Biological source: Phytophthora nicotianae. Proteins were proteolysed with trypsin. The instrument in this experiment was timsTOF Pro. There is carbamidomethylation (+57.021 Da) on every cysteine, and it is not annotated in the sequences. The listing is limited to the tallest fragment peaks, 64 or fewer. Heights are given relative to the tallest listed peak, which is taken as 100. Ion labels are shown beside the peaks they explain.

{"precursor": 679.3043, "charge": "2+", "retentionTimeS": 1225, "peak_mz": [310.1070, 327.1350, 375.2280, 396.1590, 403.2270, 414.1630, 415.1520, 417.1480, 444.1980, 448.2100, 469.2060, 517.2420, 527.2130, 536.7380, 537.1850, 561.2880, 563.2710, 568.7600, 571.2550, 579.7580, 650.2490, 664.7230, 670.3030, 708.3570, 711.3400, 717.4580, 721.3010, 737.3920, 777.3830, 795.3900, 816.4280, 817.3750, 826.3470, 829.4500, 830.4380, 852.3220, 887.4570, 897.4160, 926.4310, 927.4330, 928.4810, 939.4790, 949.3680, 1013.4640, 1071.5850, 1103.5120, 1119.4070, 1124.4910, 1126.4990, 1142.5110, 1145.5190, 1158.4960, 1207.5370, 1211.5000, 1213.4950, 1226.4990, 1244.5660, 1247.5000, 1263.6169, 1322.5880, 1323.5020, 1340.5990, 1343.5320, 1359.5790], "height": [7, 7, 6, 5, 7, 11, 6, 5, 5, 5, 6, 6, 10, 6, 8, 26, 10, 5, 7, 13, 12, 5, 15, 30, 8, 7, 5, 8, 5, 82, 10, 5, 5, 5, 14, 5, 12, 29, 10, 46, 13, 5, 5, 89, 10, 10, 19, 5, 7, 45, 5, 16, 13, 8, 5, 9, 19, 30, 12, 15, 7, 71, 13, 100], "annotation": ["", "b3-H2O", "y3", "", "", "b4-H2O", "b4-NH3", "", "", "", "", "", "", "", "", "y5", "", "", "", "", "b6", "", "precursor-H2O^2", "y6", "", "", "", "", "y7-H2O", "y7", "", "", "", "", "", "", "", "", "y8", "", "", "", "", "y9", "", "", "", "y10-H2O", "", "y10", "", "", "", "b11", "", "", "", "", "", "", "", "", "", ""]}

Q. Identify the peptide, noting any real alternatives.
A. NTESMSFADVEK 99%

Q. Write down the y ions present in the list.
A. y3, y5, y6, y7, y8, y9 and y10.